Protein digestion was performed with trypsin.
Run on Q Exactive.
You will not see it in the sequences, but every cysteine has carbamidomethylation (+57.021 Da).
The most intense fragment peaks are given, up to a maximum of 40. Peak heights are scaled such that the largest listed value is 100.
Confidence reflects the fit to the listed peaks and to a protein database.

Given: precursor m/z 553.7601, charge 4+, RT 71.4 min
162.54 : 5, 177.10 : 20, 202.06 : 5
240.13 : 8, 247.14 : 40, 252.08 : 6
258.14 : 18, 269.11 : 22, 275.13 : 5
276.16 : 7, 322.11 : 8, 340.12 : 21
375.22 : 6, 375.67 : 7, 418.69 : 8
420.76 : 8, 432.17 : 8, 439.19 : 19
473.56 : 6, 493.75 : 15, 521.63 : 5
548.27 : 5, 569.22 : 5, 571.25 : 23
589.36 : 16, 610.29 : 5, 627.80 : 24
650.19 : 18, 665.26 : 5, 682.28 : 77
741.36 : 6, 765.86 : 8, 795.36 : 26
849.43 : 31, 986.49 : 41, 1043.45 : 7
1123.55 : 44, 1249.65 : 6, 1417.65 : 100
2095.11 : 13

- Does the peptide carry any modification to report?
  No, none to report.

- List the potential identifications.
  DSHVDQLYMHHMETLVEK
Confidence: confident, 99%

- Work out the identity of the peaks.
  258.14	y2-18
269.11	MH internal
275.13	HH internal
276.16	y2
322.11	b3-18
340.12	b3
375.22	y3
432.17	YMH internal
439.19	b4
493.75	y8^2
569.22	YMHH internal
589.36	y5
627.80	y10^2
665.26	b6-17
682.28	b6
795.36	b7
849.43	y7
986.49	y8
1123.55	y9
1417.65	y11

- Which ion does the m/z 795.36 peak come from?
  m/z 795.36 is b7: the first 7 residues (DSHVDQL), charge 1+.

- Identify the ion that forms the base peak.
  m/z: 1417.65 | Ion: y11 | Description: the last 11 residues (YMHHMETLVEK), charge 1+

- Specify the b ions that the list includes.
  b3, b4, b6 and b7.

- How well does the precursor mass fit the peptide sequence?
  m/z calculated: 553.7595. Resulting error: +1.1 ppm.